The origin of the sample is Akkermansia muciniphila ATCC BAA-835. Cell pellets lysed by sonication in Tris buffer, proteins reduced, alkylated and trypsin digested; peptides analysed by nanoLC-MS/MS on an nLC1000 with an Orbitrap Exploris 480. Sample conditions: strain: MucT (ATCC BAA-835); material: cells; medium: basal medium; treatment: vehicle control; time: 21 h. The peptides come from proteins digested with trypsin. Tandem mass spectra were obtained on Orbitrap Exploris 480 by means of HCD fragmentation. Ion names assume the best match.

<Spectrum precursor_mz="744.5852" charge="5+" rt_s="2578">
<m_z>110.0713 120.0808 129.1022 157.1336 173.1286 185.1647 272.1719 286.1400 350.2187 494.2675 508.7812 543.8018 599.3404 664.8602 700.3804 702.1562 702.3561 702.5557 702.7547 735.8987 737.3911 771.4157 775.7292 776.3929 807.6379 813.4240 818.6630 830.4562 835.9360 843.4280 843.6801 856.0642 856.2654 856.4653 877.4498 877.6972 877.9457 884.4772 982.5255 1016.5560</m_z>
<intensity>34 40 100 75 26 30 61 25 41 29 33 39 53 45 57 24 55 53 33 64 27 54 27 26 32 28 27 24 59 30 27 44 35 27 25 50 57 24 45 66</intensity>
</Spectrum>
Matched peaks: 110.07 is imm H | 120.08 is imm F | 185.16 is a2 | 272.17 is y2 | 350.22 is b3 | 599.34 is y11++ | 664.86 is y12++ | 700.38 is y13++ | 702.16 is y31^5 | 702.36 is y31^5 M+1 | 702.56 is y31^5 M+2 | 702.75 is y31^5 M+3 | 735.90 is y14++ | 737.39 is y20+++ | 771.42 is y15++ | 775.73 is y21+++ | 813.42 is y22+++ | 835.94 is y16++
Suggested sequence: IVHVSMEDKELIDYFTKEAAAMGGNTVVIREPR - 90%
Monoisotopic mass: 3717.8859 Da; Cleavages seen: 12 of 32; Observed mass: 3717.890 Da; Order not shown by the fragments: I1-V2, V4-L11, Y14-K17, G23-E31, P32-R33